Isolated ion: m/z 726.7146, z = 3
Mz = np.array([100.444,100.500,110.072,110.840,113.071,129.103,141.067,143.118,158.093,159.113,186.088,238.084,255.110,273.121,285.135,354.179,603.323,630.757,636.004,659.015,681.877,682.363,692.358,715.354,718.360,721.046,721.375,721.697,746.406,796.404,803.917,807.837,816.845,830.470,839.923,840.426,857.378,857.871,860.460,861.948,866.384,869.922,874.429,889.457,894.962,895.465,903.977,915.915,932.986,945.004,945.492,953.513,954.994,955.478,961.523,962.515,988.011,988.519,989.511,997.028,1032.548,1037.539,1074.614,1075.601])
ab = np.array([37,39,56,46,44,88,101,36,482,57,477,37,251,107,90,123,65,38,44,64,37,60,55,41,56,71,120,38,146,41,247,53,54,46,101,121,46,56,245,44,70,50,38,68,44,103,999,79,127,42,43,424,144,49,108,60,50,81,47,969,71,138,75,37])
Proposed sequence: NASVSLDEFLQKEEERRK
P(correct): 0.90
Modified residues: none; Formula: C92H152N28O33; Calculated mass: 2177.1077 Da; Share of listed intensity explained: 66%; Bond coverage: 8 of 17; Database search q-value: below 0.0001; From protein: Serine--tRNA ligase (serS, A0A8S0W1T1); Protein's organism: Acididesulfobacillus acetoxydans; Order not fixed by the main ion series: F9-K18
Explained peaks: 681.877 y10²⁺; 746.406 y11²⁺; 803.917 y12²⁺; 860.460 y13²⁺; 903.977 y14²⁺; 953.513 y15²⁺; 997.028 y16²⁺; 1032.548 y17²⁺; 186.088 b2; 273.121 b3; 129.103 y1-H2O; 894.962 y14-H2O²⁺; 895.465 y14-NH3²⁺; 945.004 y15-NH3²⁺; 988.011 y16-H2O²⁺; 988.519 y16-NH3²⁺; 255.110 b3-H2O; 354.179 b4-H2O; 158.093 a2; 721.046 precursor-NH3³⁺; 721.375 precursor-NH3³⁺ isotope

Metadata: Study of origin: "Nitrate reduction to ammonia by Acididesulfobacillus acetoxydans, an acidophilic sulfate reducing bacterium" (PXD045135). The sample originates from Acididesulfobacillus acetoxydans. Sample conditions: strain: DSM 29876; material: cells; medium: anoxic basal medium with glycerol and yeast extract; time: mid-exponential phase; treatment: nitrate as electron acceptor (20 mM nitrate). The proteins had been digested by trypsin. Instrument = Orbitrap Exploris 480; fragmentation = HCD.